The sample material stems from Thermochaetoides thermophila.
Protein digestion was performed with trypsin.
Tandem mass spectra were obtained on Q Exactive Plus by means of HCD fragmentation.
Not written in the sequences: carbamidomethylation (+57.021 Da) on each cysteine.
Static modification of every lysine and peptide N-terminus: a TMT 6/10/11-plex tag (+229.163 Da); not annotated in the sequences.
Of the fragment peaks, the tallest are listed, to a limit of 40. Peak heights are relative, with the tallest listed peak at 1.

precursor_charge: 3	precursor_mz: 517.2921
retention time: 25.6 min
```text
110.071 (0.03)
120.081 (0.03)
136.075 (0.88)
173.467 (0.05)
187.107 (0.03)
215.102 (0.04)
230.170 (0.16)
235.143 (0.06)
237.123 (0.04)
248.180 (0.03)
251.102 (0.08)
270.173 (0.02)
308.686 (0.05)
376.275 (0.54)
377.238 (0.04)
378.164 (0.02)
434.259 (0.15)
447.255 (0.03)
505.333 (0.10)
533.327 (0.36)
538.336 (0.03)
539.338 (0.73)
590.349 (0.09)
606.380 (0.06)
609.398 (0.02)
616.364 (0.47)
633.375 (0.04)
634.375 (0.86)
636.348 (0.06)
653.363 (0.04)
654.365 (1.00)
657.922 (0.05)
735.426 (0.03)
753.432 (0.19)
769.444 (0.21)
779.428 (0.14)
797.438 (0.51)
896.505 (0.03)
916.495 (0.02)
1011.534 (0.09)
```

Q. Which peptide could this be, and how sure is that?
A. FGVTYVDYK (prob. 99%)

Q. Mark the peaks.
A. 654.365 -> y(3); 136.075 -> Y immonium; 634.375 -> b(4); 539.338 -> y(2); 376.275 -> y(1); 797.438 -> b(5); 616.364 -> b(4)-H2O; 533.327 -> b(3); 769.444 -> a(5); 753.432 -> y(4); 230.170 -> intact tag; 434.259 -> b(2); 779.428 -> b(5)-H2O; 505.333 -> a(3); 1011.534 -> b(7); 606.380 -> a(4); 636.348 -> y(3)-H2O; 215.102 -> internal-VD; 377.238 -> b(1); 120.081 -> F immonium; 896.505 -> b(6); 735.426 -> y(4)-H2O; 187.107 -> internal-VD-CO; 378.164 -> internal-YVD; 270.173 -> y(2)++; 916.495 -> y(5)

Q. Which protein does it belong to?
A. beta-glucosidase (CTHT_0070390, G0SHK8, Chaetomium thermophilum), residues 443 to 451.

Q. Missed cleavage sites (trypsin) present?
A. Count: 0.

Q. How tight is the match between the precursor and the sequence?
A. Expected m/z 517.2937; deviation -3.2 ppm.